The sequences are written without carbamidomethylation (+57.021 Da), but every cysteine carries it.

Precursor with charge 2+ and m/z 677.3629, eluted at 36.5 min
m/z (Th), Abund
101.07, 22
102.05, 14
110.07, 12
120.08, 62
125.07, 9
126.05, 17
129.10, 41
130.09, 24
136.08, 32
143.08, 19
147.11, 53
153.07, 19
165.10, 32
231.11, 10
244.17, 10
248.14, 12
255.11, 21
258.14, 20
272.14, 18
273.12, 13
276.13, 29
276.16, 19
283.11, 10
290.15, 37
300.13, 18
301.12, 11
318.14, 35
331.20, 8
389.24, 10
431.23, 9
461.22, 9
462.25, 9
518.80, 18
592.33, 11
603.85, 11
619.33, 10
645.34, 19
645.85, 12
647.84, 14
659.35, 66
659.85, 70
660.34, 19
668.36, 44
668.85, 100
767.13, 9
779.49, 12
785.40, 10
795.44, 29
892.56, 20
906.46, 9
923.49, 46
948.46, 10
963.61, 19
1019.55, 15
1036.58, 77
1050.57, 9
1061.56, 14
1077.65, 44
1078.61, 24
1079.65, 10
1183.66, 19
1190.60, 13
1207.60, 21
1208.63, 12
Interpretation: [Acetyl]-QFLQSRYLEK
How sure: high
Mods: acetylation on the N-terminus
Precursor mass error: +1.8 ppm
Backbone bonds with an ion: 7 of 9
Protein match: Signal transducer and activator of transcription 3 (STAT3, P40763)
Residues: 88-97
Precursor neutral mass: 1352.711 Da
Annotated peaks: Imm-Q (101.07) | Imm-E (102.05) | Imm-F (120.08) | y1-H2O (129.10) | y1-NH3 (130.09) | Imm-Y (136.08) | a1 (143.08) | y1 (147.11) | y2-H2O (258.14) | y2 (276.16) | a2 (290.15) | b2-H2O (300.13) | b2-NH3 (301.12) | b2 (318.14) | y3 (389.24) | b3 (431.23) | y7++ (462.25) | y8++ (518.80) | y9++ (592.33) | p-H2O++ (668.36) | p-NH3++ (668.85) | b6-NH3 (785.40) | y6 (795.44) | y7-NH3 (906.46) | y7 (923.49) | b7-NH3 (948.46) | y8-NH3 (1019.55) | y8 (1036.58) | y9 (1183.66) | b9-NH3 (1190.60) | b9 (1207.60)

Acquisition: The specimen is from Homo sapiens. Cleaved with trypsin. Fragmented using HCD.